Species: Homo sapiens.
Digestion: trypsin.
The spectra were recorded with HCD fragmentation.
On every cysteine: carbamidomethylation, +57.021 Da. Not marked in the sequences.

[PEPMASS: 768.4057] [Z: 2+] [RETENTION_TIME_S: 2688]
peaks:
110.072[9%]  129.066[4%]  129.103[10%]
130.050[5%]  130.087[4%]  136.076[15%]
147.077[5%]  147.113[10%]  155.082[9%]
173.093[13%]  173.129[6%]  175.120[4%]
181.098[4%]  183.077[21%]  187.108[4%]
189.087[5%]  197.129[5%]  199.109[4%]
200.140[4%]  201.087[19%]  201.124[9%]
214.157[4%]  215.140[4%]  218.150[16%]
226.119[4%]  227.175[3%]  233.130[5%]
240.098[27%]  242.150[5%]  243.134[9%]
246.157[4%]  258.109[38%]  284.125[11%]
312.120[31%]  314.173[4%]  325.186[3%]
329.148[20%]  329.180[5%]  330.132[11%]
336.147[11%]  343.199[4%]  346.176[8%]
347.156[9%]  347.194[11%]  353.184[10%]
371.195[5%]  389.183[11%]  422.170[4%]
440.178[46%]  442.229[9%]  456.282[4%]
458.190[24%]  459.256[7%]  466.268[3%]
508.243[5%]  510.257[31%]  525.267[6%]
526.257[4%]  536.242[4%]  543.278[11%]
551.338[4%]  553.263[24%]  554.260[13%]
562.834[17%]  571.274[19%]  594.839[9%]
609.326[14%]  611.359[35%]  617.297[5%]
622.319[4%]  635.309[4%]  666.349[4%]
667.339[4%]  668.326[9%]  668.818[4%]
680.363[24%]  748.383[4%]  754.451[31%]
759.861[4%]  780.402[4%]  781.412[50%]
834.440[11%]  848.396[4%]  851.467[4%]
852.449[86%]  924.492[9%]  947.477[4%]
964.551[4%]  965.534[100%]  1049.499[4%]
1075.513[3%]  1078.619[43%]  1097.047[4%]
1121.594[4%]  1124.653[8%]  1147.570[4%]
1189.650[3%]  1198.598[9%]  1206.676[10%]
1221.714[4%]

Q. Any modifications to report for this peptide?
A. Yes; deamidation on Q12.

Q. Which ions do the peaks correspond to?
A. 147.113 y1, 218.150 y2, 347.194 y3, 510.257 y4, 609.326 y5, 680.363 y6, 781.412 y7, 852.449 y8, 965.534 y9, 1078.619 y10, 1206.676 y11, 201.087 b2, 330.132 b3, 458.190 b4, 571.274 b5, 129.103 y1-H2O, 130.087 y1-NH3, 200.140 y2-H2O, 201.124 y2-NH3, 329.180 y3-H2O, 834.440 y8-H2O, 1189.650 y11-NH3, 594.839 y11-H2O 2+, 183.077 b2-H2O, 312.120 b3-H2O, 440.178 b4-H2O, 553.263 b5-H2O, 666.349 b6-H2O, 173.093 a2, 543.278 a5, 214.157 int(QI-CO), 227.175 int(IL), 240.098 int(EQ-H2O), 242.150 int(QI), 258.109 int(EQ), 329.148 int(AEQ), 343.199 int(ATAV), 353.184 int(EQI-H2O), 371.195 int(EQI), 442.229 int(AEQI), 136.076 immonium Y

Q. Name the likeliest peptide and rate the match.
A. EAEQILATAVYQ(+0.98)AK (confident, 99%)